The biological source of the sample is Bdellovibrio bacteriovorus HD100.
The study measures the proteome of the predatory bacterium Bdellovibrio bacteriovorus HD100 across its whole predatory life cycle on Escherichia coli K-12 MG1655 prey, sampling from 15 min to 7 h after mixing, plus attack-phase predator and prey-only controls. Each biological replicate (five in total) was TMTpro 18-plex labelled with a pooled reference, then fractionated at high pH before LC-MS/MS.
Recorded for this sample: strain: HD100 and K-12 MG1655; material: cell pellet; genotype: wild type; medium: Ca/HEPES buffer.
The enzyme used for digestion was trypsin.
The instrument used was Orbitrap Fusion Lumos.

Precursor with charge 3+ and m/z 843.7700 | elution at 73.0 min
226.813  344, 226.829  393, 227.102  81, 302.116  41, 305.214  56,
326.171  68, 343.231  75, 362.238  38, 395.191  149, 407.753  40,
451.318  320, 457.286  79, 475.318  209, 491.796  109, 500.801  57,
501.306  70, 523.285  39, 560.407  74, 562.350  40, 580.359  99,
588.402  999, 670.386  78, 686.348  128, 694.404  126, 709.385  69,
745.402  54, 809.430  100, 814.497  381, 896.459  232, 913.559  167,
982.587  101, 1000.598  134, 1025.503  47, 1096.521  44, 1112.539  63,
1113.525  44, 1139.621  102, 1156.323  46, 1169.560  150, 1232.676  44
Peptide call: (+304.21)-GLLPEVSMTQGSESDNEK(+304.21)
How sure: 99%
Alternatives: none
Chemical formula: C94[13C]14H179N23[15N]4O39S | Precursor mass error: -1.7 ppm | Intensity explained: 64% | Bonds covered: 15 of 17 | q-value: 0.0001 | Protein match: Adventurous gliding motility protein U (agmU, Q6MMZ1)
Peak identities: y1 +K(+304.21) (451.318); y2 +E (580.359); y3 +N (694.404); y4 +D (809.430); y5 +S (896.459); y6 +E (1025.503); y7 +S (1112.539); y8 +G (1169.560); b1 +(+304.21)-G (362.238); b2 +L (475.318); b3 +L (588.402); b5 +PE (814.497); b6 +V (913.559); b7 +S (1000.598); b9 +MT (1232.676); y2-H2O (562.350); b7-H2O (982.587); a3 (560.407); int(PE) (227.102); int(PEV) (326.171); intact tag (305.214)